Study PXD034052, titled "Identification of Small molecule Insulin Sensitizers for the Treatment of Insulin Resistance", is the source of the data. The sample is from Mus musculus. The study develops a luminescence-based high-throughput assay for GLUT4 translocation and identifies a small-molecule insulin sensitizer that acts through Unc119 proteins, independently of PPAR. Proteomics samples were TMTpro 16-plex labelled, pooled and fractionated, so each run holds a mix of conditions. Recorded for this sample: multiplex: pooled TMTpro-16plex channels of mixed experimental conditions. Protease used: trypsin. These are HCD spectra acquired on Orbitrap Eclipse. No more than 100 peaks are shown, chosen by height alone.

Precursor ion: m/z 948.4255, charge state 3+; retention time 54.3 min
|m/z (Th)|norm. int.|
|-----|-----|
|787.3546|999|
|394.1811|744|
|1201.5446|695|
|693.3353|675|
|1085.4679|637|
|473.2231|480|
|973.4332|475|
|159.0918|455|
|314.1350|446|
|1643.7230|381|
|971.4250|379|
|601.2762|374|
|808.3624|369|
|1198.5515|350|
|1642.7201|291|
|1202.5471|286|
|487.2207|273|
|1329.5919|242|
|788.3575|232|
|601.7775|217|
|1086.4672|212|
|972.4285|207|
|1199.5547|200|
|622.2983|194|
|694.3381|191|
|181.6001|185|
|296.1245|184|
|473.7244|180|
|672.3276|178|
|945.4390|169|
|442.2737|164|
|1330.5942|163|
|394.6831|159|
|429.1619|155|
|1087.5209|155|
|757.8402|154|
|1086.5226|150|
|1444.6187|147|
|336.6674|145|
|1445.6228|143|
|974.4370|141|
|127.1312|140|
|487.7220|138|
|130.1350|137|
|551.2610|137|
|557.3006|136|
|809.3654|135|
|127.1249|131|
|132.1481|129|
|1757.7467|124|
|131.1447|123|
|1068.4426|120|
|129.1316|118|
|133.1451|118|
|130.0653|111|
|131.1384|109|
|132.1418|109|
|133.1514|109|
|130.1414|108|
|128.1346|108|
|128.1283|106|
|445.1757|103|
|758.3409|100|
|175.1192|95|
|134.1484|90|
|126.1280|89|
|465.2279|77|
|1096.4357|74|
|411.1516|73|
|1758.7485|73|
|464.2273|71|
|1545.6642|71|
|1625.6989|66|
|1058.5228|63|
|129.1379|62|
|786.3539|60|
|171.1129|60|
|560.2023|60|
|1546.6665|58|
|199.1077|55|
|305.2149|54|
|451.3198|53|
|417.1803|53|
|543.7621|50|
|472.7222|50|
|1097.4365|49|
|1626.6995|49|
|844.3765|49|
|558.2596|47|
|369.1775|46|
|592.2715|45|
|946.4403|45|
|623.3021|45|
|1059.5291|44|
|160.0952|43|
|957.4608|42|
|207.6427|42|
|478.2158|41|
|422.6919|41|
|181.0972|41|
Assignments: 175.1192 -> y1 | 464.2273 -> y4 | 551.2610 -> y5 | 622.2983 -> y6 | 693.3353 -> y7 | 808.3624 -> y8 | 971.4250 -> y9 | 1085.4679 -> y10 | 1198.5515 -> y11 | 1329.5919 -> y12 | 1444.6187 -> y13 | 1545.6642 -> y14 | 1642.7201 -> y15 | 1757.7467 -> y16 | 442.2737 -> b1 | 557.3006 -> b2 | 672.3276 -> b3 | 336.6674 -> b3++ | 787.3546 -> b4 | 394.1811 -> b4++ | 973.4332 -> b5 | 487.2207 -> b5++ | 1086.5226 -> b6 | 543.7621 -> b6++ | 1201.5446 -> b7 | 601.2762 -> b7++ | 757.8402 -> b10++ | 1068.4426 -> y10-NH3 | 1625.6989 -> y15-NH3 | 478.2158 -> b5-H2O++ | 592.2715 -> b7-H2O++ | 945.4390 -> a5 | 1058.5228 -> a6 | 171.1129 -> PT-CO internal | 181.0972 -> PT-H2O internal | 199.1077 -> PT internal | 296.1245 -> DPT-H2O internal | 314.1350 -> DPT internal | 429.1619 -> DPTD internal | 445.1757 -> PTDM internal | 558.2596 -> PTDML internal | 159.0918 -> imm W | 305.2149 -> cleaved tag | 126.1280 -> tag reporter | 127.1249 -> tag reporter | 127.1312 -> tag reporter | 128.1283 -> tag reporter | 128.1346 -> tag reporter | 129.1316 -> tag reporter | 129.1379 -> tag reporter | 130.1350 -> tag reporter | 130.1414 -> tag reporter | 131.1384 -> tag reporter | 131.1447 -> tag reporter | 132.1418 -> tag reporter | 132.1481 -> tag reporter | 133.1451 -> tag reporter | 133.1514 -> tag reporter | 134.1484 -> tag reporter | 160.0952 -> imm W isotope | 394.6831 -> b4++ isotope | 487.7220 -> b5++ isotope | 601.7775 -> b7++ isotope | 623.3021 -> y6 isotope | 694.3381 -> y7 isotope | 758.3409 -> b10++ isotope | 788.3575 -> b4 isotope | 809.3654 -> y8 isotope | 946.4403 -> a5 isotope | 972.4285 -> y9 isotope | 974.4370 -> b5 isotope | 1059.5291 -> a6 isotope | 1086.4672 -> y10 isotope | 1087.5209 -> b6 isotope | 1199.5547 -> y11 isotope | 1202.5471 -> b7 isotope | 1330.5942 -> y12 isotope | 1445.6228 -> y13 isotope | 1546.6665 -> y14 isotope | 1626.6995 -> y15-NH3 isotope | 1643.7230 -> y15 isotope | 1758.7485 -> y16 isotope
Best match: (+304.21)-HDDDWIDPTDMLNYDAASGTMR (prob. 99%)
Chemical formula: C114[13C]7H180N30[15N]2O43S2 | Calculated mass: 2842.2499 Da | Mass error: +1.7 ppm | Matched intensity: 90% | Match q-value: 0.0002 | Protein's organism: Mus musculus | Peptide ends: one end was not made by the enzyme